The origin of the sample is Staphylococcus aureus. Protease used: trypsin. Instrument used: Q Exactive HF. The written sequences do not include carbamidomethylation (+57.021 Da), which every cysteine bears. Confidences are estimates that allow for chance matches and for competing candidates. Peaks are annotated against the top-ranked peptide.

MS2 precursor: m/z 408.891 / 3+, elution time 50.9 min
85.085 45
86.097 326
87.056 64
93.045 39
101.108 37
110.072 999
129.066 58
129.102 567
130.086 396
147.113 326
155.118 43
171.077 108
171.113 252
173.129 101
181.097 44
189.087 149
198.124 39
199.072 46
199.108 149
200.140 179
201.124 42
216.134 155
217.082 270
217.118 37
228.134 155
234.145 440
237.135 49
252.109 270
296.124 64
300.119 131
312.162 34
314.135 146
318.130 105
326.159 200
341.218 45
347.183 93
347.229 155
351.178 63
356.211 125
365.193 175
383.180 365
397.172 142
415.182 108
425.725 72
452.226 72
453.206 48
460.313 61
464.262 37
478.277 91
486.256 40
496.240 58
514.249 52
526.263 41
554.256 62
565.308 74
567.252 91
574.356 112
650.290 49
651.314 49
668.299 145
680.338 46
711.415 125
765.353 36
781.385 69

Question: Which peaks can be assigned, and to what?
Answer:
147.113  y1
234.145  y2
347.229  y3
460.313  y4
574.356  y5
711.415  y6
356.211  y6²⁺
199.108  b2
314.135  b3
415.182  b4
514.249  b5
651.314  b6
326.159  b6²⁺
765.353  b7
383.180  b7²⁺
129.102  y1-H2O
130.086  y1-NH3
216.134  y2-H2O
217.118  y2-NH3
181.097  b2-H2O
296.124  b3-H2O
397.172  b4-H2O
496.240  b5-H2O
171.113  a2
486.256  a5
173.129  int. TV-CO
189.087  int. TD-CO
199.072  int. TD-H2O
200.140  int. NI-CO
201.124  int. TV
217.082  int. TD
228.134  int. NI
237.135  int. VH
252.109  int. HN
300.119  int. TDT-H2O
318.130  int. TDT
341.218  int. NIL
351.178  int. VHN
365.193  int. HNI
452.226  int. TVHN
453.206  int. DTVH
464.262  int. VHNI
478.277  int. HNIL
86.097  Imm-L/I
87.056  Imm-N
101.108  Imm-K
110.072  Imm-H

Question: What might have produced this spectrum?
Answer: PTDTVHNILSK [very high]

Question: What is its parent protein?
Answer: Small ribosomal subunit protein bS16 (rpsP, P66439), residues 67 to 77.

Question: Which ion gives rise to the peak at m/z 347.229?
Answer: That's y3 at m/z 347.229, in other words the last 3 residues (LSK), charge 1+.